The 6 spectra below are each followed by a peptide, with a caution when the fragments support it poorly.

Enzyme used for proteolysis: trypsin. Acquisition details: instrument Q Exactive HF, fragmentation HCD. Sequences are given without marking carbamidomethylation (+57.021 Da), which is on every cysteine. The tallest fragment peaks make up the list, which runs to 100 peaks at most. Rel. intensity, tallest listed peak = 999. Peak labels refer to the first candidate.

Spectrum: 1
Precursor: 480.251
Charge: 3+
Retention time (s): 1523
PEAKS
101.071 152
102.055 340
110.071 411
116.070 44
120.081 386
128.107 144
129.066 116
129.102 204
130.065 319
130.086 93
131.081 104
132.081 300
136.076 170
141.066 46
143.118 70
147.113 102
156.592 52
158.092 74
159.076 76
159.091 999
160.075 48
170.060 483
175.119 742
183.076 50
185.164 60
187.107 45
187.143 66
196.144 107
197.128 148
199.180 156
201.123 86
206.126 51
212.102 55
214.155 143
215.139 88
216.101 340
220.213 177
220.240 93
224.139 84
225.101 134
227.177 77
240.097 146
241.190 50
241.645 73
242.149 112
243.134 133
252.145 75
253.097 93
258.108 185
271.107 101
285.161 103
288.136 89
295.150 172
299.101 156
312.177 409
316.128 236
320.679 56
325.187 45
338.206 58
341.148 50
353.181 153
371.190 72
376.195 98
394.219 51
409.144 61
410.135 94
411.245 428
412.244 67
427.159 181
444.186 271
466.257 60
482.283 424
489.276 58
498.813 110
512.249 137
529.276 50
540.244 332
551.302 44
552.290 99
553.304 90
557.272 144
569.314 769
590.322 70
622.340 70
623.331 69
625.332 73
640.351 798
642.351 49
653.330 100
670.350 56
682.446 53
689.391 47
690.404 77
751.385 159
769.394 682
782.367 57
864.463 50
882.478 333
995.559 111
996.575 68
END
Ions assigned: 175.119 y1; 312.177 y2; 156.592 y2^2; 411.245 y3; 206.126 y3^2; 482.283 y4; 241.645 y4^2; 569.314 y5; 285.161 y5^2; 640.351 y6; 320.679 y6^2; 769.394 y7; 882.478 y8; 995.559 y9; 316.128 b2; 444.186 b3; 557.272 b4; 670.350 b5; 158.092 y1-17; 295.150 y2-17; 394.219 y3-17; 551.302 y5-18; 552.290 y5-17; 622.340 y6-18; 751.385 y7-18; 376.195 y7-18^2; 864.463 y8-18; 489.276 y9-18^2; 553.304 y10-18^2; 427.159 b3-17; 540.244 b4-17; 653.330 b5-17; 782.367 b6-17; 288.136 a2; 529.276 a4; 131.081 internal AS-28; 141.066 internal AS-18; 159.076 internal AS; 199.180 internal LL-28; 214.155 internal QL-28; 215.139 internal LE-28; 227.177 internal LL; 240.097 internal EQ-18; 242.149 internal QL; 243.134 internal LE; 258.108 internal EQ; 353.181 internal EQL-18; 371.190 internal EQL; 101.071 immonium Q; 102.055 immonium E; 110.071 immonium H; 159.091 immonium W
Ranked matches:
#1 WEQLLEASAVHR | 99%

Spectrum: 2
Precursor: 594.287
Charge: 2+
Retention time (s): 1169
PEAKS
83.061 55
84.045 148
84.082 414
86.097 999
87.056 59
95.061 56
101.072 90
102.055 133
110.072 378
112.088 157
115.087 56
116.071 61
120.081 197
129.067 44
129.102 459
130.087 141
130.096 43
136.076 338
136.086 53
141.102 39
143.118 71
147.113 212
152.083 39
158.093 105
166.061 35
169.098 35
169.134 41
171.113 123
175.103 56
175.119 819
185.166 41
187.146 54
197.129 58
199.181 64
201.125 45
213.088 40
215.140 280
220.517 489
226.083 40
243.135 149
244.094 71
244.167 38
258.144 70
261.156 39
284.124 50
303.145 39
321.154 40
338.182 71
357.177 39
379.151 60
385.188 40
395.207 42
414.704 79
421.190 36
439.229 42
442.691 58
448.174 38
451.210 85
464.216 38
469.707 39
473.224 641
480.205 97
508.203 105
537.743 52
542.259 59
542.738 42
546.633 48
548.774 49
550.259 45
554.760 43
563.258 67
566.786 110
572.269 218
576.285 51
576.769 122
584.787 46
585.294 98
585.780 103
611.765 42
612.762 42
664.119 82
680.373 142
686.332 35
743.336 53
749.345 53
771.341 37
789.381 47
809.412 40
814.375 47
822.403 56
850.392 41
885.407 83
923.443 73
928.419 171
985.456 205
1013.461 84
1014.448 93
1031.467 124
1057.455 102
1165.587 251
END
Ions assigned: 175.119 y1; 338.182 y2; 258.144 b2; 550.259 b4; 850.392 b7; 1013.461 b8; 158.093 y1-17; 321.154 y2-17; 822.403 a7; 585.294 precursor-18^2; 585.780 precursor-17^2; 84.045 immonium E-18; 84.082 immonium K-17; 101.072 immonium Q; 102.055 immonium E; 112.088 immonium R-17; 136.076 immonium Y
Ranked matches:
#1 KEEYQTAYR | 85%

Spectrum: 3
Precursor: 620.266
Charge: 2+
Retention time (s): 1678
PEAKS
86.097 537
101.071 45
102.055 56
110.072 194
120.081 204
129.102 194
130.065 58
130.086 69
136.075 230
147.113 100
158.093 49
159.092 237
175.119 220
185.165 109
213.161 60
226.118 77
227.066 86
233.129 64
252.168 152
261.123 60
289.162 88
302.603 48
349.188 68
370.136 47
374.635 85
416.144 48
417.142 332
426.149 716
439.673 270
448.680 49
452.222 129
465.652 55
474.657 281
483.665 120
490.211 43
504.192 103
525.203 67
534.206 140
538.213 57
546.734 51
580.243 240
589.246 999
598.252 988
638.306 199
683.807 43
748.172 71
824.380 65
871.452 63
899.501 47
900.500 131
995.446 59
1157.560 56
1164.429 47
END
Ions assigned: 175.119 y1; 289.162 y2; 452.222 y3; 638.306 y4; 824.380 y5; 995.446 y8; 416.144 b5; 158.093 y1-17; 546.734 y9-18^2; 227.066 b2-18; 102.055 a1; 136.075 immonium Y; 159.092 immonium W
Ranked matches:
#1 EDGGGWWYNR | 90%

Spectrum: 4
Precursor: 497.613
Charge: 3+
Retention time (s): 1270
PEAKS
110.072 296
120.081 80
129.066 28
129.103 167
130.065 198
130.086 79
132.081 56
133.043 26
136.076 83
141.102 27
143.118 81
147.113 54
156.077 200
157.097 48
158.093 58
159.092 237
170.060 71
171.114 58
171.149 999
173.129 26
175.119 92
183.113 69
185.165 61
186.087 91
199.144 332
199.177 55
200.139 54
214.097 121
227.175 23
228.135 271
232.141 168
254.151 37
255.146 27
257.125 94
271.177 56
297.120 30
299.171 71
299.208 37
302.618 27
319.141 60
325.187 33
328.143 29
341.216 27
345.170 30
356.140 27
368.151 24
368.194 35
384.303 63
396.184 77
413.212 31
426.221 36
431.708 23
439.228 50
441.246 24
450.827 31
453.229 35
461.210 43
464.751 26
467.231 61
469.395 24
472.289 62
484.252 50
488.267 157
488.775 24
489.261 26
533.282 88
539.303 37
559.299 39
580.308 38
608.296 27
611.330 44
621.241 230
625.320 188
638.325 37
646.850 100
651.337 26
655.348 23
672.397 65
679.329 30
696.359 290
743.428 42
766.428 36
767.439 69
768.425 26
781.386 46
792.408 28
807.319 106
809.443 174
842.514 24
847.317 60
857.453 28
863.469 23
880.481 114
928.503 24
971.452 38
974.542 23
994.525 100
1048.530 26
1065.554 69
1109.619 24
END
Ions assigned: 175.119 y1; 611.330 y4; 488.267 b4; 559.299 b5; 696.359 b6; 809.443 b7; 880.481 b8; 158.093 y1-17; 679.329 b6-17; 792.408 b7-17; 863.469 b8-17; 110.072 immonium H; 159.092 immonium W
Ranked matches:
#1 SMRLAHLAHLWR | 45%

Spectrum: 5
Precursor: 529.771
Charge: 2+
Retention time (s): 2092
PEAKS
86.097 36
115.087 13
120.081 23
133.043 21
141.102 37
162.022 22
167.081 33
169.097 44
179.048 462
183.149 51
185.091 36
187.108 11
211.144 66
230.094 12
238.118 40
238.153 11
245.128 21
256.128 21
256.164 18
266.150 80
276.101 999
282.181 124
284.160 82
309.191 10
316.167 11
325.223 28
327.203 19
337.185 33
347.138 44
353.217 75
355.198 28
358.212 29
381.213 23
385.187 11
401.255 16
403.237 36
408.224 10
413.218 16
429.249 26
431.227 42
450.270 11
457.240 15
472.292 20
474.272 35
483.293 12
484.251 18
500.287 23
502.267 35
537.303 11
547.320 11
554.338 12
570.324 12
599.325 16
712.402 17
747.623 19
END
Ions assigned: none
Ranked matches: no peptide assigned

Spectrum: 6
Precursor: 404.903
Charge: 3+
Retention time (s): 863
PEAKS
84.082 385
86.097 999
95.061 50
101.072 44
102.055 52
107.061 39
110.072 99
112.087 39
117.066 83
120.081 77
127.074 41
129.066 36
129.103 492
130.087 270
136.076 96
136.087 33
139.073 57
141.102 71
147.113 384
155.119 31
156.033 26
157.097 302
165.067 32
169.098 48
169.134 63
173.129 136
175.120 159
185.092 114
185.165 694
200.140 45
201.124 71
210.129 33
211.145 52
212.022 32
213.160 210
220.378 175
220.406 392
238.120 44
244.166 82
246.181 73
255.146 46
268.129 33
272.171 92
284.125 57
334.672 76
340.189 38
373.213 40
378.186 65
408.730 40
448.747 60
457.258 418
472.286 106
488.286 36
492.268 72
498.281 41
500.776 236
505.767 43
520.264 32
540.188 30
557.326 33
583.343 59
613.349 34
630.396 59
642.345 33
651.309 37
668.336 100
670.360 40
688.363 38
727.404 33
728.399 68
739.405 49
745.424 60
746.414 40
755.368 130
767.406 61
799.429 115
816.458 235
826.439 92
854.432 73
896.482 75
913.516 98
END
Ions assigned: 147.113 y1; 913.516 y8; 457.258 y8^2; 557.326 y10^2; 201.124 b2; 896.482 b8; 448.747 b8^2; 498.281 b9^2; 129.103 y1-18; 130.087 y1-17; 200.140 y2-18; 173.129 a2; 84.082 immonium K-17; 102.055 immonium E; 110.072 immonium H
Ranked matches:
#1 VTVETHTKVAK | 50%